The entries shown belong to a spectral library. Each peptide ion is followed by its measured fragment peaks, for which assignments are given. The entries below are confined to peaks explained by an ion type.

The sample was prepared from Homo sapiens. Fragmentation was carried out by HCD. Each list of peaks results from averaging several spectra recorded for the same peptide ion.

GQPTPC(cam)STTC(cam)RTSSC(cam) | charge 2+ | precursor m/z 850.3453
* 169.061 19 "b2-NH3"
* 171.114 24 "int(PT-CO)"
* 179.051 23 "y1"
* 181.099 5 "int(PT-H2O)"
* 186.088 34 "b2"
* 199.109 35 "int(PT)"
* 230.098 10 "int(PC(cam)-CO)"
* 258.092 17 "int(PC(cam))"
* 266.083 12 "y2"
* 283.142 3 "b3"
* 384.190 6 "b4"
* 649.752 6 "y11-H2O^2"
* 658.758 100 "y11^2"
* 757.810 29 "y13^2"
* 758.310 34 "y13^2 iso1"
* 770.296 6 "y6"
* 871.344 12 "y7"
* 972.392 10 "y8"
* 1059.426 29 "y9"
* 1219.453 12 "y10"
* 1316.509 86 "y11"
* 1514.609 13 "y13"
* 1515.610 16 "y13 iso1"
Certainty: confident, 99%

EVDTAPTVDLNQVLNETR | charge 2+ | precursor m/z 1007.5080
* 175.117 41 "y1"
* 199.069 27 "int(DT-H2O)"
* 201.121 37 "a2"
* 211.111 29 "b2-H2O"
* 217.079 22 "int(DT)"
* 228.132 21 "int(LN)"
* 413.203 24 "int(PTVD)"
* 427.183 33 "b4-H2O"
* 498.220 23 "b5-H2O"
* 519.253 29 "y4"
* 632.337 38 "y5"
* 731.406 24 "y6"
* 749.898 29 "y13^2"
* 973.507 37 "y8"
* 1086.593 34 "y9"
* 1201.618 50 "y10"
* 1498.787 100 "y13"
Certainty: confident, 99%

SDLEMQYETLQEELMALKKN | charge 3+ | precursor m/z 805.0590
* 101.071 15 "immonium Q"
* 136.075 34 "immonium Y"
* 175.071 21 "a2"
* 203.066 45 "b2"
* 215.139 31 "int(TL)"
* 243.133 78 "int(LE)"
* 260.106 28 "int(MQ)"
* 293.113 20 "int(YE)"
* 316.150 92 "b3"
* 389.250 47 "y3"
* 417.197 22 "a4"
* 427.182 23 "b4-H2O"
* 445.192 100 "b4"
* 500.234 17 "int(LQEE)"
* 502.334 40 "y4"
* 573.371 69 "y5"
* 576.232 29 "b5"
* 704.291 19 "b6"
* 704.411 65 "y6"
* 709.388 17 "y12^2"
* 773.909 20 "y13^2"
* 817.495 31 "y7"
* 855.440 55 "y14^2"
* 910.465 22 "y15-H2O^2"
* 910.962 34 "y15-NH3^2"
* 919.469 31 "y15^2"
* 946.537 27 "y8"
* 984.990 38 "y16^2"
* 1075.580 31 "y9"
* 1203.637 20 "y10"
Certainty: confident, 99%

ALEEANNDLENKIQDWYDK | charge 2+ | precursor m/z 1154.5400
* 129.102 64 "y1-H2O"
* 130.086 18 "y1-NH3"
* 136.076 14 "immonium Y"
* 147.113 37 "y1"
* 157.133 77 "a2"
* 159.092 23 "immonium W"
* 185.128 74 "b2"
* 241.082 14 "int(EE-H2O)"
* 243.134 17 "int(LE)"
* 244.093 12 "int(EN)"
* 259.092 35 "int(EE)"
* 262.140 86 "y2"
* 302.114 16 "int(DW)"
* 312.119 16 "int(EEA-H2O)"
* 314.171 41 "b3"
* 330.130 24 "int(EEA)"
* 425.203 92 "y3"
* 443.214 31 "b4"
* 514.251 15 "b5"
* 611.282 100 "y4"
* 726.309 64 "y5"
* 836.356 12 "y6-H2O"
* 837.344 32 "y6-NH3"
* 840.339 13 "b8-NH3"
* 854.368 69 "y6"
* 857.362 14 "b8"
* 933.436 11 "y15^2"
* 967.452 53 "y7"
* 1095.546 21 "y8"
* 1209.589 38 "y9"
* 1338.631 24 "y10"
* 1451.715 21 "y11"
* 1452.717 22 "y11 iso1"
* 1454.710 14 "b13"
* 1566.741 17 "y12"
* 1680.782 14 "y13"
Certainty: confident, 99%